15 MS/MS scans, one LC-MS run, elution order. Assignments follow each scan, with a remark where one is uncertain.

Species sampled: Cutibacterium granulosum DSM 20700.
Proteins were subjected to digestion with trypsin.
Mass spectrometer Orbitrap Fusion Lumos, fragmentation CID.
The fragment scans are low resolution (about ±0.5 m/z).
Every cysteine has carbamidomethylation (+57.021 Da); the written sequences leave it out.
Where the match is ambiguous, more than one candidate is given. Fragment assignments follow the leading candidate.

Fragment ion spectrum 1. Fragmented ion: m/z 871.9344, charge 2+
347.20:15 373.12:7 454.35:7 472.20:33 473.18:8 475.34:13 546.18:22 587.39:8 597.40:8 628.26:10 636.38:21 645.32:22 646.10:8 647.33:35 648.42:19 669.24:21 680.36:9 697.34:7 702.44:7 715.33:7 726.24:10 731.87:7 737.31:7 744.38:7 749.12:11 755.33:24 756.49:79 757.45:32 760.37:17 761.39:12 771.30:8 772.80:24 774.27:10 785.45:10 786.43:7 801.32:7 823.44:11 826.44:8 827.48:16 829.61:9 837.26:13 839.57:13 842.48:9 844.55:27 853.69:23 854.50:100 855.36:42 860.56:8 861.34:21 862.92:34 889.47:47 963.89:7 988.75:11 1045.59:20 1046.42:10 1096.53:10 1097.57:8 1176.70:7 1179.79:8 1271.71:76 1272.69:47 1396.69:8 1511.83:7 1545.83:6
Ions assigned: y3 at 347.20, y4 at 475.34, y5 at 546.18, y6 at 647.33, y7 at 760.37, y8 at 889.47, y10 at 1045.59, y12 at 1271.71, y12²⁺ at 636.38, y14²⁺ at 744.38, y15²⁺ at 772.80, b5 at 472.20, b8 at 755.33, b9 at 854.50, b11 at 1096.53, b14 at 1396.69, b15 at 1511.83, b5-H2O at 454.35, b7-H2O at 680.36, b8-H2O at 737.31, a9 at 826.44, p-H2O²⁺ at 862.92, b5+i at 473.18, y6+i at 648.42, b9+i at 855.36, y10+i at 1046.42, b11+i at 1097.57, y12+i at 1272.69
Peptide: VVGTDPEGVEITAQN[Deamidated]GR, 0.98

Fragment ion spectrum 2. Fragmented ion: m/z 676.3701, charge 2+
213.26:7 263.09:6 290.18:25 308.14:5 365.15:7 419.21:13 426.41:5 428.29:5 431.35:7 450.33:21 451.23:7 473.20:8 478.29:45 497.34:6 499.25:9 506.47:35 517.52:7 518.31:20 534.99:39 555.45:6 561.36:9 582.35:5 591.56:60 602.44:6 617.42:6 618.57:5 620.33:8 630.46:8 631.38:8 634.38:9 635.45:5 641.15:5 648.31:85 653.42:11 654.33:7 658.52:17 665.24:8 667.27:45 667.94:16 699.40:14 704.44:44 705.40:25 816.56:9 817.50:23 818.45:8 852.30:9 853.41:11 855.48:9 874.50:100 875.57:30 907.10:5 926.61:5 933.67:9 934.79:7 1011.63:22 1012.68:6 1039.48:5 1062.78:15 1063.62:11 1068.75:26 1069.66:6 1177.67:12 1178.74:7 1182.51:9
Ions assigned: y2 at 290.18, y3 at 419.21, y4 at 518.31, y5 at 617.42, y6 at 704.44, y7 at 817.50, y8 at 874.50, y9 at 1011.63, y9²⁺ at 506.47, y10²⁺ at 534.99, y11²⁺ at 591.56, b5 at 478.29, b7 at 648.31, b10 at 933.67, b11 at 1062.78, b12 at 1177.67, y9-H2O²⁺ at 497.34, y11-H2O²⁺ at 582.35, b7-H2O at 630.46, b9-H2O at 816.56, a5 at 450.33, p-H2O²⁺ at 667.27, y6+i at 705.40, y7+i at 818.45, y8+i at 875.57, b10+i at 934.79, y9+i at 1012.68, b11+i at 1063.62, b12+i at 1178.74
Peptide: AVLGHGISVVEDR, 0.99

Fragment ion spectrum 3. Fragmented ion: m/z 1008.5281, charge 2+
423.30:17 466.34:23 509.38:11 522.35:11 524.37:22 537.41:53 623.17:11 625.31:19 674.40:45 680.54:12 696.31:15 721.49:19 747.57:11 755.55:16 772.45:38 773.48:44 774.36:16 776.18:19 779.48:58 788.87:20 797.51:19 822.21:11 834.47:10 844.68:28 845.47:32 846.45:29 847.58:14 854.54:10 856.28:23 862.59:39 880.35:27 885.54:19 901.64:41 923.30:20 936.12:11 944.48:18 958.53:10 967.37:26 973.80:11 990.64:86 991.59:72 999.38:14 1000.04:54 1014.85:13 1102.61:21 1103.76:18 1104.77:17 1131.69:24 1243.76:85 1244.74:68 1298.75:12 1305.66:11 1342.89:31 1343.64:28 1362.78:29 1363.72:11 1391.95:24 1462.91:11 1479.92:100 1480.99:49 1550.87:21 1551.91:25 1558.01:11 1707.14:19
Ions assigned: y3 at 423.30, y4 at 524.37, y5 at 625.31, y6 at 772.45, y7 at 885.54, y10 at 1243.76, y11 at 1342.89, y12 at 1479.92, y13 at 1550.87, y13²⁺ at 776.18, y14²⁺ at 844.68, y15²⁺ at 901.64, b4 at 466.34, b5 at 537.41, b6 at 674.40, b7 at 773.48, b10 at 1131.69, b12 at 1391.95, b14²⁺ at 797.51, b15 at 1707.14, y12-NH3 at 1462.91, a5 at 509.38, y6-NH3 or b7-H2O at 755.55, b7+i at 774.36, y12+i at 1480.99, y13+i at 1551.91
Peptide: TLNHAHVTQEIFTTLYK, 0.99

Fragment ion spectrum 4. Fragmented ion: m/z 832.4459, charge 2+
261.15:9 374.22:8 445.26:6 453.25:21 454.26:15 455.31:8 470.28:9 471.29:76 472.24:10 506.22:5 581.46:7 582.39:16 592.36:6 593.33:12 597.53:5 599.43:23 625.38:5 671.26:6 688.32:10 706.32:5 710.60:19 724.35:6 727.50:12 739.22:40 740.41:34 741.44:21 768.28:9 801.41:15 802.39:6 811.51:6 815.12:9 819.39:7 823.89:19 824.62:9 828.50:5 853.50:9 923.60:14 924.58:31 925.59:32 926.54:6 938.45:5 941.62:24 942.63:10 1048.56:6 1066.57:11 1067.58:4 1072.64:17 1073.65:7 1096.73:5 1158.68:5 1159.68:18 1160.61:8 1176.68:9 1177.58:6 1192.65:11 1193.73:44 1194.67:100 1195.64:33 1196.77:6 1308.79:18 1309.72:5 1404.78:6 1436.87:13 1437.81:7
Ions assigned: y4 at 374.22, y5 at 445.26, y6 at 592.36, y9 at 923.60, y12 at 1192.65, y16²⁺ at 768.28, b5 at 471.29, b7 at 625.38, b9 at 811.51, b10 at 924.58, b5-H2O at 453.25, b5+i at 472.24
Peptide: KVGAN[Deamidated]PGDAIFFAAGAR at M+1, 0.90

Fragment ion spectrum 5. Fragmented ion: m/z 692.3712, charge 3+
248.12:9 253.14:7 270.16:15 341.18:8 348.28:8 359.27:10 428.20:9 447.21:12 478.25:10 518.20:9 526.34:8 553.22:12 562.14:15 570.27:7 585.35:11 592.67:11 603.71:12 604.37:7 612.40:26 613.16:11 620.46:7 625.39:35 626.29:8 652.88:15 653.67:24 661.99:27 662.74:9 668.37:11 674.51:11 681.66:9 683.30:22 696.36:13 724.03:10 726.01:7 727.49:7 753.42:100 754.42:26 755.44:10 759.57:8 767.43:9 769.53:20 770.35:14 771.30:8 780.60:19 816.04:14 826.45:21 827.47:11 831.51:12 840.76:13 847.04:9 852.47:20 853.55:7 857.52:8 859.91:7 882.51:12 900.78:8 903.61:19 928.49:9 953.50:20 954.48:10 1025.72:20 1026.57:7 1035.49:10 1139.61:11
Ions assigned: y2 at 248.12, y4 at 478.25, y6 at 696.36, y7 at 753.42, y8 at 852.47, y9 at 953.50, y18²⁺ at 903.61, b2 at 270.16, b7 at 769.53, b10²⁺ at 526.34, b11²⁺ at 562.14, b12²⁺ at 612.40, b13²⁺ at 661.99, b15²⁺ at 726.01, b2-NH3 at 253.14, b13-H2O²⁺ at 652.88, y5 or y12²⁺ at 625.39, b8 or y16²⁺ at 826.45, y7+i at 754.42, y8+i at 853.55, y9+i at 954.48
Peptide: LRPGTMLGPQATVGAFTETK, 0.99

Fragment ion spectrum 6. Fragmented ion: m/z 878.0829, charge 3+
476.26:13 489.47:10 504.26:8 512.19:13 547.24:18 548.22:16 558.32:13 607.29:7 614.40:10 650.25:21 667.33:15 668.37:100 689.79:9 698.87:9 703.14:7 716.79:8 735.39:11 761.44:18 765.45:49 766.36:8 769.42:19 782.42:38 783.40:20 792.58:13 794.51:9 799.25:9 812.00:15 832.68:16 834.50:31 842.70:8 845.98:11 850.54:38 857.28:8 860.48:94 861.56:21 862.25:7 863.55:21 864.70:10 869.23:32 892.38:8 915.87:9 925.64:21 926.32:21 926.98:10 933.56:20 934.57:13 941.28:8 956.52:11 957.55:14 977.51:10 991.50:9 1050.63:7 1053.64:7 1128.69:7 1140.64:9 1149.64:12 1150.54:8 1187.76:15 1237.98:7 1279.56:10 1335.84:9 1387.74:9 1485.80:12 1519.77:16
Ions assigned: y6 at 761.44, y8 at 933.56, y10 at 1149.64, y13²⁺ at 703.14, y18²⁺ at 925.64, b6 at 668.37, b7 at 782.42, b12²⁺ at 614.40, b16²⁺ at 792.58, b7-NH3 at 765.45, b19-H2O²⁺ at 926.98, b7-NH3+i at 766.36, b7+i at 783.40, y8+i at 934.57, y10+i at 1150.54
Peptide: DGGFKYNPPHGGPASTDATSWIAER at M+1, 0.55; DGGFKYN[Deamidated]PPHGGPASTDATSWIAER, 0.35
The 1 Da shift has two readings: isotope or deamidation.

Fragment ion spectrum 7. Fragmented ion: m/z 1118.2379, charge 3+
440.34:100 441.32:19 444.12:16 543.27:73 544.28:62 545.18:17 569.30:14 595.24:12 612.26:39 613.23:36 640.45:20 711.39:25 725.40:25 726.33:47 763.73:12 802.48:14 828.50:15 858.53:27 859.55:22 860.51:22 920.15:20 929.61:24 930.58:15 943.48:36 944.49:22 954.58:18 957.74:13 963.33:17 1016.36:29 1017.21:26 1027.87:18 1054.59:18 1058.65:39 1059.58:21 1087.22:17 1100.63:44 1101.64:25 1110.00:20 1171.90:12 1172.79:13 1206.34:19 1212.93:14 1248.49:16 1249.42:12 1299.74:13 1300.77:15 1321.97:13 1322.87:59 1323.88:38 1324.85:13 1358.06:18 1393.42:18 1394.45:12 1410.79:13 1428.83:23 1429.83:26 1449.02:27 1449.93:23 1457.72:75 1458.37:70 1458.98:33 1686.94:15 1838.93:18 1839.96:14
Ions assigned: y4 at 440.34, y5 at 569.30, y6 at 640.45, y7 at 711.39, y8 at 858.53, y9 at 929.61, y10 at 1058.65, y12 at 1299.74, y13 at 1428.83, b8 at 828.50, b9 at 943.48, b15²⁺ at 763.73, b20²⁺ at 963.33, b21²⁺ at 1027.87, b24²⁺ at 1212.93, b25²⁺ at 1248.49, b26²⁺ at 1321.97, b29²⁺ at 1457.72, y13-H2O at 1410.79, y26-H2O²⁺ at 1322.87, a11 at 1100.63, y4+i at 441.32, y9+i at 930.58, b9+i at 944.49, y10+i at 1059.58
Peptide: HGLTPANHN[Deamidated]GKGQIVAAGTVEQLEAFAAEPPAR, 0.75; HGLTPANHNGKGQ[Deamidated]IVAAGTVEQLEAFAAEPPAR, 0.10
The doubt is over which residue is modified.

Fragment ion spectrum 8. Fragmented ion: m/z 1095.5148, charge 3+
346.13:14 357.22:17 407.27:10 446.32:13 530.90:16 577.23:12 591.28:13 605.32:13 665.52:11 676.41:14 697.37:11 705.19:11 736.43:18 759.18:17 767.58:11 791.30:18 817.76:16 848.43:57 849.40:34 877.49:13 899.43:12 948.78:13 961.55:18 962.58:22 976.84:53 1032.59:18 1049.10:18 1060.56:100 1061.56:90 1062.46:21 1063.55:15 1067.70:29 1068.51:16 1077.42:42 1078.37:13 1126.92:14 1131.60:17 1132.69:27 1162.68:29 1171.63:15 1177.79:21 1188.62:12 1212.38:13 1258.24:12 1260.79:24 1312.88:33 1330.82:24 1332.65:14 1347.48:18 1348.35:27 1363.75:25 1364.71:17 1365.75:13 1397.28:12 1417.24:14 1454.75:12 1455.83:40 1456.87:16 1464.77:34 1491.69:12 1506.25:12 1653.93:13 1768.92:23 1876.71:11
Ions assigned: y5 at 577.23, y8 at 849.40, y10 at 1061.56, y20²⁺ at 1077.42, y21²⁺ at 1126.92, y22²⁺ at 1162.68, y23²⁺ at 1212.38, y28²⁺ at 1464.77, y28³⁺ at 976.84, b3 at 357.22, b5 at 591.28, b7 at 791.30, b9 at 961.55, b10 at 1032.59, b11 at 1131.60, y11-H2O at 1171.63, y28-H2O²⁺ at 1455.83, y10+i at 1062.46
Peptide: VWAPHAEAVAVTGTFDDWAAQPDGSKDDAQ[Deamidated]K, 0.30; VWAPHAEAVAVTGTFDDWAAQ[Deamidated]PDGSKDDAQK, 0.05
The doubt is over which residue is modified.

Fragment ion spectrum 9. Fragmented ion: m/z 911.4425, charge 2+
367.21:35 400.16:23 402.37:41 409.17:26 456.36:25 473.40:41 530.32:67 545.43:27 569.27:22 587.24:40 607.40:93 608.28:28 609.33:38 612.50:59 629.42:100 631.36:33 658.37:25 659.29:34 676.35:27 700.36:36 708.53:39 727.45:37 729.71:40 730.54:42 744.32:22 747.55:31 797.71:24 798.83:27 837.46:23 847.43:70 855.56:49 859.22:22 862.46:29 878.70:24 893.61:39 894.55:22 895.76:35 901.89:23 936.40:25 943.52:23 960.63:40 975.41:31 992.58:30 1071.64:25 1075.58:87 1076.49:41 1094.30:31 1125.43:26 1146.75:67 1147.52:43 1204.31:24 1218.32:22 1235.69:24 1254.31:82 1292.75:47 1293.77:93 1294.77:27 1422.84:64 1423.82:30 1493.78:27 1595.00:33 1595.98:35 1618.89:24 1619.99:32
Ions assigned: y3 at 367.21, y4 at 530.32, y5 at 587.24, y6 at 700.36, y7 at 847.43, y8 at 960.63, y9 at 1075.58, y10 at 1146.75, y11 at 1293.77, y12 at 1422.84, y13 at 1493.78, y14 at 1595.00, b4 at 400.16, b6 at 676.35, b7 at 747.55, b8 at 862.46, b9 at 975.41, b11 at 1235.69, b12 at 1292.75, b14 at 1618.89, y5-H2O at 569.27, y8-NH3 at 943.52, b6-H2O at 658.37, y9+i at 1076.49, y11+i at 1294.77, y12+i at 1423.82, y14+i at 1595.98
Peptide: NLTAEFADLM[Oxidation]LGYYGK, 0.99

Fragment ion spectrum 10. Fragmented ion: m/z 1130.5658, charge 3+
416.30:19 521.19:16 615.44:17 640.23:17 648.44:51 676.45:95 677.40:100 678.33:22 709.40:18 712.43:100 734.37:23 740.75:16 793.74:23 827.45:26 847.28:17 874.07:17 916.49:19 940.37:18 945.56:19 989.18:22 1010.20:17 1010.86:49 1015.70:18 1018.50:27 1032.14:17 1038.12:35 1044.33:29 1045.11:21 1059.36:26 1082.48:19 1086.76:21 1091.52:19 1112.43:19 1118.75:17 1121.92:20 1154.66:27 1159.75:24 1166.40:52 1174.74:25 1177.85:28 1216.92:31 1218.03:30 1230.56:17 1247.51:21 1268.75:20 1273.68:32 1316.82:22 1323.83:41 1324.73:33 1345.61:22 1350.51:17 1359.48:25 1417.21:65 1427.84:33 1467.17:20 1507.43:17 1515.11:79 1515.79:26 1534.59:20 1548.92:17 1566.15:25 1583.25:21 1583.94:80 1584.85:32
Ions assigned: y6 at 712.43, y7 at 827.45, y10 at 1154.66, y18²⁺ at 989.18, y19²⁺ at 1082.48, y21²⁺ at 1166.40, y22²⁺ at 1216.92, y23²⁺ at 1273.68, y27²⁺ at 1467.17, y28²⁺ at 1515.11, y29²⁺ at 1566.15, b10 at 1059.36, b15²⁺ at 793.74, b21²⁺ at 1118.75, y8 or b9-H2O at 940.37, b19²⁺ or y28³⁺ at 1010.86
Peptide: MQTPVDATNTPAWATLAHLQ[Deamidated]STLIDGPHVM[Oxidation]R, 0.80

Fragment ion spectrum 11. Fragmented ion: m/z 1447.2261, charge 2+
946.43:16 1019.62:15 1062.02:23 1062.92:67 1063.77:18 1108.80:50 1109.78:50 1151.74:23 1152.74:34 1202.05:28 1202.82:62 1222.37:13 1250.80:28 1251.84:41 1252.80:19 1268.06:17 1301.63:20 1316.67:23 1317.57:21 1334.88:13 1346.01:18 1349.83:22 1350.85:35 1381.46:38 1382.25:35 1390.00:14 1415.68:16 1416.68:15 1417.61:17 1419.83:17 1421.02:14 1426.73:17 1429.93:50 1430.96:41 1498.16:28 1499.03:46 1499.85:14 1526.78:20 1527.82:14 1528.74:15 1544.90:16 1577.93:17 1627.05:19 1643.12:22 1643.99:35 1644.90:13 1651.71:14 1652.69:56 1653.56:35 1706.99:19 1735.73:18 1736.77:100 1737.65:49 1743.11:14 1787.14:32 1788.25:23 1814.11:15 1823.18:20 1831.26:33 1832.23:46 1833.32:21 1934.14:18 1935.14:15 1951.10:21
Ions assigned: y13 at 1544.90, y14 at 1643.99, y15 at 1743.11, y16 at 1814.11, y17 at 1951.10, y22²⁺ at 1268.06, b10 at 1151.74, b11 at 1250.80, b12 at 1349.83, b17 at 1934.14, b24²⁺ at 1381.46, y13-H2O at 1526.78, y13-H2O+i at 1527.82, y14+i at 1644.90, b17+i at 1935.14
Peptide: MIDLTQIQHAVVQVELN[Deamidated]RPTDTQEN, 0.60; MIDLTQIQHAVVQ[Deamidated]VELNRPTDTQEN, 0.20; MIDLTQIQHAVVQVELNRPTDTQ[Deamidated]EN, 0.05
The doubt is over which residue is modified.

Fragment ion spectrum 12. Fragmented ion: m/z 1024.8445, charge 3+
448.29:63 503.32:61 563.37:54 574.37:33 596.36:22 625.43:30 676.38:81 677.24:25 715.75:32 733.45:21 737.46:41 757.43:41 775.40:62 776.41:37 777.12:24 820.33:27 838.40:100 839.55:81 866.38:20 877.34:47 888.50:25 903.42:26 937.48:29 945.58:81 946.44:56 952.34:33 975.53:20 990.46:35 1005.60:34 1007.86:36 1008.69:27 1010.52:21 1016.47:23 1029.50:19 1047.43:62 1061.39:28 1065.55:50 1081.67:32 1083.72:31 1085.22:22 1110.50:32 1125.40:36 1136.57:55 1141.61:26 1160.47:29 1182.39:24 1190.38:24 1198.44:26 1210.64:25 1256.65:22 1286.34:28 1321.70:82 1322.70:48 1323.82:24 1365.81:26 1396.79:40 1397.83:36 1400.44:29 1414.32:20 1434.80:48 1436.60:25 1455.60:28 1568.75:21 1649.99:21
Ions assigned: y4 at 448.29, y5 at 563.37, y6 at 676.38, y7 at 775.40, y8 at 888.50, y9 at 945.58, y13 at 1321.70, y14 at 1434.80, y31³⁺ at 1005.60, b10 at 1010.52, b22²⁺ at 990.46, b24-H2O²⁺ at 1083.72, y6+i at 677.24, y7+i at 776.41, y9+i at 946.44, y13+i at 1322.70
Peptide: GMSLVTLHNGGGTGIGNAIN[Deamidated]GGFGLVLDGSER at M+1, 0.45; GMSLVTLHN[Deamidated]GGGTGIGNAIN[Deamidated]GGFGLVLDGSER, 0.40

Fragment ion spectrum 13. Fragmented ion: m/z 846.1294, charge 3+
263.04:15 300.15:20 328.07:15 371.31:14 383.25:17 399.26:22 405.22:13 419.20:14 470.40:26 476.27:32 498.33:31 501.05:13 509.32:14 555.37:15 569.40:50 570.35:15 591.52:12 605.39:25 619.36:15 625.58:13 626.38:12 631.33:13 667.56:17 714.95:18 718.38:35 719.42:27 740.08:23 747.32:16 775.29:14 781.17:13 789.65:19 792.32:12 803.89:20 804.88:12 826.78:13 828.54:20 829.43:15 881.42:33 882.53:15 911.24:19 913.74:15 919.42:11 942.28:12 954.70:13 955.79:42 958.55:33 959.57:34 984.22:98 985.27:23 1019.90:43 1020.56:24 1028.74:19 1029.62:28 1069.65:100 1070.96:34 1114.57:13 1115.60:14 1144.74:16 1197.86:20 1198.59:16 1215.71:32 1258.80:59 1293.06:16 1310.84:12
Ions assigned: no ion series assigned
Peptide: unknown

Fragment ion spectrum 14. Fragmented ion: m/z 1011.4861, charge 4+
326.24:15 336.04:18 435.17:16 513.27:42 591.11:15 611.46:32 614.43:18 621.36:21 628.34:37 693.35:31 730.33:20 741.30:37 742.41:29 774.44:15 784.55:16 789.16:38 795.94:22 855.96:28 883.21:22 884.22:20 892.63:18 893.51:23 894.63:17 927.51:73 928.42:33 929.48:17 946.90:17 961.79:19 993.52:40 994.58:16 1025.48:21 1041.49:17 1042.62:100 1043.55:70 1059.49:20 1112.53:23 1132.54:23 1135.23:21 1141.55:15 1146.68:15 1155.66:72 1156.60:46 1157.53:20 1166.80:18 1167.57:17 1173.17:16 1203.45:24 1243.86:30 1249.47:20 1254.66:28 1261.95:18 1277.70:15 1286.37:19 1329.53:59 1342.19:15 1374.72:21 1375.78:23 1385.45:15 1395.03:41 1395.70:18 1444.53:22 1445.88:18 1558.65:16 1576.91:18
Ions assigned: y4 at 513.27, y5 at 628.34, y6 at 741.30, y7 at 927.51, y8 at 1042.62, y9 at 1155.66, y10 at 1254.66, y11²⁺ at 693.35, y14²⁺ at 855.96, y17²⁺ at 1041.49, y21²⁺ at 1261.95, b4 at 435.17, b5 at 621.36, b10 at 1146.68, b12 at 1374.72, b23²⁺ at 1329.53, b24²⁺ at 1395.03, y8-NH3 at 1025.48, y23-H2O²⁺ at 1375.78, y7+i at 928.42, y8+i at 1043.55, y9+i at 1156.60
Peptide: TAYVWSGLMHEVFN[Deamidated]EPVKDQPIDMVIDWIDNHDK, 0.60; TAYVWSGLMHEVFNEPVKDQPIDMVIDWIDNHDK at M+1, 0.25
The 1 Da shift has two readings: isotope or deamidation.

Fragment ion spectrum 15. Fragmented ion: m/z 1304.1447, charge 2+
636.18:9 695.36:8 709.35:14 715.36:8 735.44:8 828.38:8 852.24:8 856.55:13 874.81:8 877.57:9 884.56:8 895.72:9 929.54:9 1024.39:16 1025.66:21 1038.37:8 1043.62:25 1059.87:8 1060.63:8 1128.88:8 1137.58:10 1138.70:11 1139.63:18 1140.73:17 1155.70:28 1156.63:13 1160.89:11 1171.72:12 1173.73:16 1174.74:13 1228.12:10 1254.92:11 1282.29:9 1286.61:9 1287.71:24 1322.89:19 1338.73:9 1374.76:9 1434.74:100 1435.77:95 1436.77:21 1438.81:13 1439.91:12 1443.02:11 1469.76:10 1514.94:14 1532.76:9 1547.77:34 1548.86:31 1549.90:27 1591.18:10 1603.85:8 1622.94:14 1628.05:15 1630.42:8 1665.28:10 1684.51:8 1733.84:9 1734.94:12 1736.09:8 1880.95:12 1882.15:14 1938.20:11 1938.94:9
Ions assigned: y5 at 636.18, y7 at 852.24, y8 at 1038.37, y12 at 1434.74, y13 at 1547.77, y15 at 1733.84, y16 at 1880.95, b11 at 1173.73, b7-H2O at 709.35, b8-H2O at 856.55, b10-NH3 at 1043.62, b11-H2O at 1155.70, b11-H2O+i at 1156.63, b11+i at 1174.74, y12+i at 1435.77, y13+i at 1548.86, y15+i at 1734.94
Peptide: TINLDGIFSVLPNNAWTN[Deamidated]FGPCR, 0.85